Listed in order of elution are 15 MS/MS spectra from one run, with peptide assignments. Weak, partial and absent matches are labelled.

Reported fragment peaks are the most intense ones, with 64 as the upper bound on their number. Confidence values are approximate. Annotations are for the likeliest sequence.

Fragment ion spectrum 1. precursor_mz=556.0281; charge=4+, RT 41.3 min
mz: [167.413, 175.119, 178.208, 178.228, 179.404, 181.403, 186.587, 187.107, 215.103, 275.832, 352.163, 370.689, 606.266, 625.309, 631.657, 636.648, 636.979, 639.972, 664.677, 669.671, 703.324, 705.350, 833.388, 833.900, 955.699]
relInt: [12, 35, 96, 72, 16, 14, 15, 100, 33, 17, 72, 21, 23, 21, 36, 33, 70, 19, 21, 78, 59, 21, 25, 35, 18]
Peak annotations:
* 175.119 = y1+
* 606.266 = y5+
* 703.324 = y6+
* 352.163 = y6++
* 636.648 = y15+++
* 669.671 = y16+++
* 215.103 = b2+
* 187.107 = a2+
* 636.979 = y15+++ isotope
Candidate: DVVK(gg)QQGLRQDHPGQMDR
Reliability: probable
Modified residues: a diglycine remnant of ubiquitin on K4 | Bond coverage: 5 of 17 | Organism: Homo sapiens

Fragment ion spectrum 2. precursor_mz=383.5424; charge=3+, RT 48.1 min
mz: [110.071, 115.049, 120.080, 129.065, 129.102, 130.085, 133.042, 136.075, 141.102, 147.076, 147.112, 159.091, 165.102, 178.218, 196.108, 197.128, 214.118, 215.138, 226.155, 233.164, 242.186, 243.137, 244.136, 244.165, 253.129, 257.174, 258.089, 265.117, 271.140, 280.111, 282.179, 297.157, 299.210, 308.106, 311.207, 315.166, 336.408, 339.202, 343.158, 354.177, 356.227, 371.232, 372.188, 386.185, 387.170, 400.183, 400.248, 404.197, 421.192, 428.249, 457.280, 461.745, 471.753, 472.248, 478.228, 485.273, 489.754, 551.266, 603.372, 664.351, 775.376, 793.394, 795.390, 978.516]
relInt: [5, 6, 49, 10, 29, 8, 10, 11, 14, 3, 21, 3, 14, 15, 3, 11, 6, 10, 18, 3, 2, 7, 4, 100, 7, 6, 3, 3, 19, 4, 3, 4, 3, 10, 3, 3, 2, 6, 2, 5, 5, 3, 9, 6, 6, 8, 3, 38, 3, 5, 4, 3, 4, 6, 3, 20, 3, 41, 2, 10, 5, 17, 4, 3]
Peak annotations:
* 147.112 = y1+
* 244.165 = y2+
* 404.197 = y3+
* 551.266 = y4+
* 664.351 = y5+
* 793.394 = y6+
* 356.227 = b2+
* 485.273 = b3+
* 243.137 = b3++
* 129.102 = y1-H2O+
* 130.085 = y1-NH3+
* 226.155 = y2-H2O+
* 386.185 = y3-H2O+
* 387.170 = y3-NH3+
* 775.376 = y6-H2O+
* 339.202 = b2-NH3+
* 457.280 = a3+
* 258.089 = int. C(cam)P
* 280.111 = int. FC(cam)-CO
* 308.106 = int. FC(cam)
* 354.177 = int. K(gg)E-H2O
* 372.188 = int. K(gg)E
* 421.192 = int. IFC(cam)
* 120.080 = immonium F
* 133.042 = immonium C(cam)
Candidate: IK(gg)EIFC(cam)PK
Reliability: confident
Modified residues: a diglycine remnant of ubiquitin on K2 and carbamidomethylation on C6 | Bond coverage: 6 of 7 | Organism: Homo sapiens

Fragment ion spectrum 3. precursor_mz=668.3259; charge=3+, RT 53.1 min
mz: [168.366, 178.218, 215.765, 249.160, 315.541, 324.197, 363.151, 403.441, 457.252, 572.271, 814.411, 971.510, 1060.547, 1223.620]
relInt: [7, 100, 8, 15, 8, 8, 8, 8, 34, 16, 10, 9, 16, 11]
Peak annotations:
* 457.252 = y4+
* 572.271 = y5+
* 814.411 = y6+
* 1060.547 = y8+
* 1223.620 = y9+
* 249.160 = a2+
Candidate: IYQGSSGSYFVK(gg)DPQGR
Reliability: probable
Modified residues: a diglycine remnant of ubiquitin on K12 | Bond coverage: 5 of 16 | Organism: Homo sapiens

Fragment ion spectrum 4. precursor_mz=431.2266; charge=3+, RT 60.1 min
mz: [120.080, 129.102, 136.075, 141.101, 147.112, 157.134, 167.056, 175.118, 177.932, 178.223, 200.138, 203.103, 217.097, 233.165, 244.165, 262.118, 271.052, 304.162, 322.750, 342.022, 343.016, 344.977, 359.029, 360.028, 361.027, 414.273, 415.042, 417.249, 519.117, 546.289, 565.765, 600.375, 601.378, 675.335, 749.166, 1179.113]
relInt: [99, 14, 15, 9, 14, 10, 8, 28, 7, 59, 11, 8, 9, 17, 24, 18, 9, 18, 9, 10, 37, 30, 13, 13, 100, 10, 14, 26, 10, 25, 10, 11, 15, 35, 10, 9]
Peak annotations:
* 175.118 = y1+
* 304.162 = y2+
* 417.249 = y3+
* 546.289 = y4+
* 675.335 = y5+
* 262.118 = b2+
* 120.080 = immonium F
Candidate: FNLK(gg)EELER
Reliability: confident
Modified residues: a diglycine remnant of ubiquitin on K4 | Bond coverage: 6 of 8 | Organism: Homo sapiens

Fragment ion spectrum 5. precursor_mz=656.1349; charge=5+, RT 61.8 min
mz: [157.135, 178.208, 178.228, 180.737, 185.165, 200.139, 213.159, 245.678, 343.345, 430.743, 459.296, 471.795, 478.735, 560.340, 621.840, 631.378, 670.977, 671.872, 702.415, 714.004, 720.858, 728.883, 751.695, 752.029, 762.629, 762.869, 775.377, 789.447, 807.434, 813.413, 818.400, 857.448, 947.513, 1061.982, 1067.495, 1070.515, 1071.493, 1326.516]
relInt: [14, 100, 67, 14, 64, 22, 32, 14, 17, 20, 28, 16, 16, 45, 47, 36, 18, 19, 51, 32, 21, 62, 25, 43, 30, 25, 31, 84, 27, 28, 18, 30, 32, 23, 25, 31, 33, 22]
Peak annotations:
* 459.296 = y4+
* 560.340 = y5+
* 631.378 = y6+
* 702.415 = y7+
* 789.447 = y8+
* 430.743 = y9++
* 947.513 = y10+
* 670.977 = y20+++
* 1070.515 = y21++
* 714.004 = y21+++
* 751.695 = y22+++
* 775.377 = y23+++
* 818.400 = y24+++
* 213.159 = b2+
* 1061.982 = y21-NH3++
* 185.165 = a2+
* 752.029 = y22+++ isotope
Candidate: VLQQK(gg)LEAIEDDSVKETDSSSASAATPSKK
Reliability: likely
Lower-ranked matches: VLQQKLEAIEDDSVK(gg)ETDSSSASAATPSKK (unlikely)
Too few site-determining ions to place the modification firmly.
Organism: Homo sapiens

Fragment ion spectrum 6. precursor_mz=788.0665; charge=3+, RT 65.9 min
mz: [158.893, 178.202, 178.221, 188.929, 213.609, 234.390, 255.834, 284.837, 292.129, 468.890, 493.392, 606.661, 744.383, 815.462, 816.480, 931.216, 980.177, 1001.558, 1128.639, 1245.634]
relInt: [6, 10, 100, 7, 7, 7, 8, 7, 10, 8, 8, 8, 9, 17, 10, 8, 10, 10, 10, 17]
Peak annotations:
* 815.462 = y8+
* 1001.558 = y10+
* 1245.634 = y12+
* 744.383 = y13++
* 292.129 = b2+
Candidate: YQQDQIVK(gg)EDSVEAVGAQLK
Reliability: probable
Modified residues: a diglycine remnant of ubiquitin on K8 | Bond coverage: 5 of 19 | Organism: Homo sapiens

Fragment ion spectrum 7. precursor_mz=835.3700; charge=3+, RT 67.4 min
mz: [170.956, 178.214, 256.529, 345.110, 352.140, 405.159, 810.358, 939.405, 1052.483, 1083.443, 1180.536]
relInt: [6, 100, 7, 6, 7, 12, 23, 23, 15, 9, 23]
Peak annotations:
* 810.358 = y7+
* 939.405 = y8+
* 1052.483 = y9+
* 1180.536 = y11+
* 405.159 = b3+
* 1083.443 = b19-NH3++
Candidate: C(cam)PFYAAEQDK(gg)GALEGSSC(cam)PFR
Reliability: probable
Modified residues: carbamidomethylation on C1, a diglycine remnant of ubiquitin on K10 and carbamidomethylation on C18 | Bond coverage: 5 of 20 | Organism: Homo sapiens

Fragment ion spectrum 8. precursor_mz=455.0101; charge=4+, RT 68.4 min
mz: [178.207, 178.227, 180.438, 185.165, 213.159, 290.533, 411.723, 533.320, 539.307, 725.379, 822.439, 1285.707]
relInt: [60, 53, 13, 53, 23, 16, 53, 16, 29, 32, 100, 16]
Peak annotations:
* 539.307 = y4+
* 180.438 = y4+++
* 725.379 = y5+
* 822.439 = y6+
* 411.723 = y6++
* 213.159 = b2+
* 185.165 = a2+
Candidate: LVAEK(gg)LNIPWNHIR
Reliability: probable
Modified residues: a diglycine remnant of ubiquitin on K5 | Bond coverage: 4 of 13 | Organism: Homo sapiens

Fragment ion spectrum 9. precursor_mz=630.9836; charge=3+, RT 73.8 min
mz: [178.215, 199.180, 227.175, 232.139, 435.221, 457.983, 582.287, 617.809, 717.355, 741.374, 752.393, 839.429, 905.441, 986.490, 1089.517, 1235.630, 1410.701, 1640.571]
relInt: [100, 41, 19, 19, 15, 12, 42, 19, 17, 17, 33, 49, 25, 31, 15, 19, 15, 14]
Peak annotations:
* 435.221 = y5+
* 582.287 = y6+
* 752.393 = y8+
* 839.429 = y9+
* 986.490 = y10+
* 905.441 = b7+
Candidate: VK(gg)NSQSFFSGLFGGSSK
Reliability: probable
Modified residues: a diglycine remnant of ubiquitin on K2 | Bond coverage: 5 of 16 | Organism: Homo sapiens

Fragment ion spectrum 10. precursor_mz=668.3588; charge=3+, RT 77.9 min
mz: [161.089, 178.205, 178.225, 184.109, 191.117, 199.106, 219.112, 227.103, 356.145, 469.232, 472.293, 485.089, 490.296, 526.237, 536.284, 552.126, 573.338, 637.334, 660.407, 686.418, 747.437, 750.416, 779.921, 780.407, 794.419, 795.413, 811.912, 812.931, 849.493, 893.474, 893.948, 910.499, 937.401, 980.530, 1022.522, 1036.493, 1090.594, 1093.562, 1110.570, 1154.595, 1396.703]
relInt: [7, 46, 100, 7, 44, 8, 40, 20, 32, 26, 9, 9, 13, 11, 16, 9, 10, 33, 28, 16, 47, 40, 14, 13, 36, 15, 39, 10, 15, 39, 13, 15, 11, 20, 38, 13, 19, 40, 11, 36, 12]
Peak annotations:
* 490.296 = y3+
* 660.407 = y5+
* 747.437 = y6+
* 910.499 = y7+
* 1110.570 = y9+
* 794.419 = b7+
* 893.474 = b8+
* 1022.522 = b9+
* 1093.562 = b10+
* 472.293 = y3-H2O+
Candidate: (pyro)-QLYHLGVVEAYSGLTK(gg)K
Reliability: probable
Lower-ranked matches: (pyro)-QLYHLGVVEAYSGLTKK(gg) (unlikely)
Too few site-determining ions to place the modification firmly.
Modified residues: cyclisation to pyroglutamate on the N-terminus and a diglycine remnant of ubiquitin on K16 | Bond coverage: 7 of 16 | Organism: Homo sapiens

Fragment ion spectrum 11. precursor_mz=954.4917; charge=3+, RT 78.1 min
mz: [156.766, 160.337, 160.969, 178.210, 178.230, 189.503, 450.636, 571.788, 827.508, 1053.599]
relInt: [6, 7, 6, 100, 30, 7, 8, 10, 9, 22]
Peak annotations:
* 827.508 = y6+
* 1053.599 = y8+
* 571.788 = b10++
Candidate: NALKQETEVELYNEFPEPIK(gg)LDK
Reliability: possible
Lower-ranked matches: NALKQETEVELYNEFPEPIKLDK(gg) (unlikely)
Too few site-determining ions to place the modification firmly.

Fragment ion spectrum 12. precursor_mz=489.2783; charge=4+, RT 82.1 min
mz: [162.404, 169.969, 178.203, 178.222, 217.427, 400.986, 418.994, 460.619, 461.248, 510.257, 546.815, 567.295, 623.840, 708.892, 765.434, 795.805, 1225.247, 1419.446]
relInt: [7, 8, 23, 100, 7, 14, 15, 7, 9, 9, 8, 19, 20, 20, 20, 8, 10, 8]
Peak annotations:
* 567.295 = y8++
* 623.840 = y9++
* 708.892 = y11++
* 765.434 = y12++
Candidate: VDLPLAVLSK(gg)MDINRR
Reliability: probable
Modified residues: a diglycine remnant of ubiquitin on K10 | Bond coverage: 4 of 15 | Organism: Homo sapiens

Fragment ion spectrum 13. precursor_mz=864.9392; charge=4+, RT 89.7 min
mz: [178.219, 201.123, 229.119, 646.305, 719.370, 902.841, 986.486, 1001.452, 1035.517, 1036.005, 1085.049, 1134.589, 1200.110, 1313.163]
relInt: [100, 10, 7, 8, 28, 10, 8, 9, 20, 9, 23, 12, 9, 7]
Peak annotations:
* 719.370 = y5+
* 229.119 = b2+
* 1035.517 = b19++
* 1085.049 = b20++
* 1134.589 = b21++
* 1313.163 = b24++
* 201.123 = a2+
Candidate: DLIDEGHAATQLVNQLHDVVVENNLSDK(gg)QK
Reliability: possible
Lower-ranked matches: DLIDEGHAATQLVNQLHDVVVENNLSDKQK(gg) (unlikely)
Too few site-determining ions to place the modification firmly.

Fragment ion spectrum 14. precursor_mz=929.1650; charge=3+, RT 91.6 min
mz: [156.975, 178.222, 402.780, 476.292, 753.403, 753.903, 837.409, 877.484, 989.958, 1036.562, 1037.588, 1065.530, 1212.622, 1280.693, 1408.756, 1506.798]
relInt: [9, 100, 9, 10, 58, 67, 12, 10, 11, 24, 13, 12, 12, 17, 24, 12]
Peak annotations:
* 476.292 = y3+
* 877.484 = y8+
* 1212.622 = y11+
* 1408.756 = y13+
* 753.403 = y14++
* 1036.562 = b10+
* 1280.693 = b12+
* 753.903 = y14++ isotope
Candidate: LPQTPLDTGIPFPPVFSTSSAGVK(gg)SK
Reliability: possible

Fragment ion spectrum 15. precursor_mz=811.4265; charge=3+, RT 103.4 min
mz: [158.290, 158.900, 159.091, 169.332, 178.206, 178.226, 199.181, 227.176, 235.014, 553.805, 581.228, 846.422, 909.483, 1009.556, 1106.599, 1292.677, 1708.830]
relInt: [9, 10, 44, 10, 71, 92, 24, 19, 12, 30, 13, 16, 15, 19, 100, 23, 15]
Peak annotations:
* 1009.556 = y7+
* 1106.599 = y8+
* 553.805 = y8++
* 1292.677 = y9+
* 227.176 = b2+
* 199.181 = a2+
* 159.091 = immonium W
Candidate: LLTELESPAWWPFSSK(gg)LWK
Reliability: possible
Lower-ranked matches: LLTELESPAWWPFSSKLWK(gg) (unlikely)
Too few site-determining ions to place the modification firmly.

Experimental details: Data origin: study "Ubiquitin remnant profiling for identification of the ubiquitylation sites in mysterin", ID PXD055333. Sample source (organism): Homo sapiens. Sample details: strain: HEK293T; material: cells; genotype: mysterin RZ finger mutant (H4509A) overexpression; extract: K-ε-GG ubiquitin remnant peptide enrichment. Proteins were digested with trypsin. Note that the data were acquired on Orbitrap Fusion Lumos with HCD fragmentation.